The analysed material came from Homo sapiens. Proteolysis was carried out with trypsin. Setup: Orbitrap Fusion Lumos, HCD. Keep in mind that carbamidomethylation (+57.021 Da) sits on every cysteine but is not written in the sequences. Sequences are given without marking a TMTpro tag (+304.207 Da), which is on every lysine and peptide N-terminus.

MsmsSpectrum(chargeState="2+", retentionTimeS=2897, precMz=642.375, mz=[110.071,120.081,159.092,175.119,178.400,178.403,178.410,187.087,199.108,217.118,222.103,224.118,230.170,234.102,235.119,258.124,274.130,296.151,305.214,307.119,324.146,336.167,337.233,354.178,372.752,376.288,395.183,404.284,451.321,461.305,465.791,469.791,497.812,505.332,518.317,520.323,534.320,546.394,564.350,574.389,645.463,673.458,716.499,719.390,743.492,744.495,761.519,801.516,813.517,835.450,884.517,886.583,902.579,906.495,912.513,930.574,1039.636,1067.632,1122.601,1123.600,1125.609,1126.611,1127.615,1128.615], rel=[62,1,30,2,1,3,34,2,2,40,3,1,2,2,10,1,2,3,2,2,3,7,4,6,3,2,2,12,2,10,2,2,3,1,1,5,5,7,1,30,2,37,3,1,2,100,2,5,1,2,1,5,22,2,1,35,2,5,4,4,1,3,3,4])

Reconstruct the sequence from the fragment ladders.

The precursor appears at m/z 642.375 with charge 2+; its neutral mass is 1282.735 Da.

b series read N-terminus first; origin at a proton (1.007):
b1 404.284: +403.277 = V with the terminal +304.21
b2 461.305: +57.021 = G
b3 574.389: +113.084 = L/I
b4 673.458: +99.069 = V
b5 744.495: +71.037 = A
b6 930.574: +186.079 = W
b7 1067.632: +137.058 = H
Beyond the last b ion, up to the whole peptide (MH+, less water): 198.10 = a gap that could be P + T

These singly charged ions give only part of the sequence: VGLVAWH[gap 198.10]. Each L may be isoleucine.

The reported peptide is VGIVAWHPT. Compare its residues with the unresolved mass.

- PT: calculated 198.100, observed 198.10
The whole peptide comes to 1282.736 Da, against 1282.735 measured.

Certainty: 99%
Ion assignments:
- 217.118: y2 +PT
- 354.178: y3 +H
- 404.284: b1 +V
- 461.305: b2 +G
- 574.389: b3 +I
- 673.458: b4 +V
- 744.495: b5 +A
- 930.574: b6 +W
- 1067.632: b7 +H
- 534.320: b7++
- 199.108: y2-H2O
- 336.167: y3-H2O
- 376.288: a1
- 546.394: a3
- 645.463: a4
- 716.499: a5
- 902.579: a6
- 1039.636: a7
- 235.119: internal HP
- 258.124: internal AW
- 296.151: internal WH-CO
- 324.146: internal WH
- 395.183: internal AWH
- 110.071: imm H
- 159.092: imm W
- 305.214: cleaved tag